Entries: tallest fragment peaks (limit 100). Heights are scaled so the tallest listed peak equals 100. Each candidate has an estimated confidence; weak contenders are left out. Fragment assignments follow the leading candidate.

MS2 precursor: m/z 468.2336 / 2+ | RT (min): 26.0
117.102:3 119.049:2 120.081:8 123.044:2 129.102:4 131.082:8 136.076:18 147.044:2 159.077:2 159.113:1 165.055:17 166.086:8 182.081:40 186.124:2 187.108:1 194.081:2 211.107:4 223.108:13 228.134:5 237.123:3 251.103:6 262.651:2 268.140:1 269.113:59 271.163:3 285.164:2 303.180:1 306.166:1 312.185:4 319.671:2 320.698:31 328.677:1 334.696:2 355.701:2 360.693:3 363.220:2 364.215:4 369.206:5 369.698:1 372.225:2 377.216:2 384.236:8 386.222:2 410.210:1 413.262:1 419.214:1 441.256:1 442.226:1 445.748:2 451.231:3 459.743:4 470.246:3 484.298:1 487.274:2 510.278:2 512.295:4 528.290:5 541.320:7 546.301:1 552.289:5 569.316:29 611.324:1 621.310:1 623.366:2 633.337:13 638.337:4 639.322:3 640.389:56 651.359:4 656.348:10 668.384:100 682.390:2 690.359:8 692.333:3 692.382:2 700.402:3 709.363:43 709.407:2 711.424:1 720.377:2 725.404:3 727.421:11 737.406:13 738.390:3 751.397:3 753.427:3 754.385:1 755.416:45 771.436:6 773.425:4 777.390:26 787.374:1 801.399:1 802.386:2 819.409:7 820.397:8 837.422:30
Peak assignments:
131.082 → a2+
136.076 → imm(Y)
159.077 → b2+
182.081 → y1+
633.337 → y5+
690.359 → y6+
754.385 → b8+
777.390 → y7+
Best hit: SASGPRPTY [90%]
Mods: none | Calculated monoisotopic mass: 934.4508 Da | Precursor error: +1.9 ppm | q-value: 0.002 | Source protein: Membrane cofactor protein (CD46, P15529) | Precursor neutral mass: 934.453 Da | Residues whose order the peaks leave open: S1-A2, P5-T8
Probable co-eluting peptide: VQRQGVSY [z=2] - b2+ 228.134, y2+ 269.113, b3+ 384.236, b4+ 512.295, b5+ 569.316, b6+ 668.384, y6+ 709.363, b7+ 755.416, y7+ 837.422

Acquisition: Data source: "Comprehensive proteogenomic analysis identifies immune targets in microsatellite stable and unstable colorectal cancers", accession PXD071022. The sample comes from Homo sapiens. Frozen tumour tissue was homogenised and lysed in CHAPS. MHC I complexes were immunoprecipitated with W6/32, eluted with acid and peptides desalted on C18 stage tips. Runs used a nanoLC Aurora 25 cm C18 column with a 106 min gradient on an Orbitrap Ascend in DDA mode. The sample: material: primary tumor tissue (colon); clinical group: colorectal adenocarcinoma; extract: HLA class I peptides (W6/32 immunoprecipitation). No enzymatic digestion preceded the measurement of these peptides. Note that the instrument was Orbitrap Ascend.